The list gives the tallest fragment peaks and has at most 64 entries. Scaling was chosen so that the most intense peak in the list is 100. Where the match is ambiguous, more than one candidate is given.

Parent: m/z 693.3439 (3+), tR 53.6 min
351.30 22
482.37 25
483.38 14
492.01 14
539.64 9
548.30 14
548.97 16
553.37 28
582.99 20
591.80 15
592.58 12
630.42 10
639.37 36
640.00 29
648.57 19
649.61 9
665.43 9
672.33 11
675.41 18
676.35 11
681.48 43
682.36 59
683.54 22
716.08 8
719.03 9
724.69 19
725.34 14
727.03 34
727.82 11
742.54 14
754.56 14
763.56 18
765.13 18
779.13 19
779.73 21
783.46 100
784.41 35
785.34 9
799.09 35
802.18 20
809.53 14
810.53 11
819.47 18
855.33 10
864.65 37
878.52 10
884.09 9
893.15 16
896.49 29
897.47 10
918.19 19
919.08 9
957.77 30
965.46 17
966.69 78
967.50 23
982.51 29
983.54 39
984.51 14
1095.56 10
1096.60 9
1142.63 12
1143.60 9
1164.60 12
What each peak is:
- 351.30: y(3) +GFK
- 482.37: y(4) +M
- 553.37: y(5) +A
- 682.36: y(6) +E
- 783.46: y(7) +T
- 896.49: y(8) +L
- 983.54: y(9) +S
- 548.97: y(10)^2 +L
- 802.18: y(14)^2
- 982.51: b(8)
- 1095.56: b(9) +L
- 548.30: b(9)^2
- 591.80: b(10)^2 +S
- 648.57: b(11)^2 +L
- 763.56: b(13)^2 +TE
- 799.09: b(14)^2 +A
- 864.65: b(15)^2 +M
- 893.15: b(16)^2 +G
- 966.69: b(17)^2 +F
- 878.52: y(8)-H2O
- 965.46: b(8)-NH3
- 1164.60: b(10)-H2O
- 582.99: b(10)-H2O^2
- 639.37: b(11)-H2O^2
- 754.56: b(13)-H2O^2
- 884.09: b(16)-H2O^2
- 683.54: y(6) 13C
- 784.41: y(7) 13C
- 897.47: y(8) 13C
- 984.51: y(9) 13C
Candidate peptides:
- KMESTLYELSLTEAMGFK - very strong
Elemental formula: C92H148N20O30S2 | Error: -0.6 ppm | Matched intensity: 60% | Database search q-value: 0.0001 | Protein match: Uncharacterized protein (CHLRE_12g527850v5, A8J5C3) | Residues: 252-269 | Neutral mass: 2077.010 Da

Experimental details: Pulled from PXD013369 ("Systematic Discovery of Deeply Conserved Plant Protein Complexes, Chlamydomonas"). Sample: Chlamydomonas reinhardtii. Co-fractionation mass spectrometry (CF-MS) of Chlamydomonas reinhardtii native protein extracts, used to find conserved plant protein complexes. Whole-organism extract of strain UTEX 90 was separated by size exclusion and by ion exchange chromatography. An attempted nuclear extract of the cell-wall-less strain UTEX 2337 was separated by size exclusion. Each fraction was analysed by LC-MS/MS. Experimental condition: run type: fraction series; material: whole cells; fraction: 50. The sample was digested using trypsin. Fragmentation type: CID. Expect fragment mass errors of up to 0.5 m/z.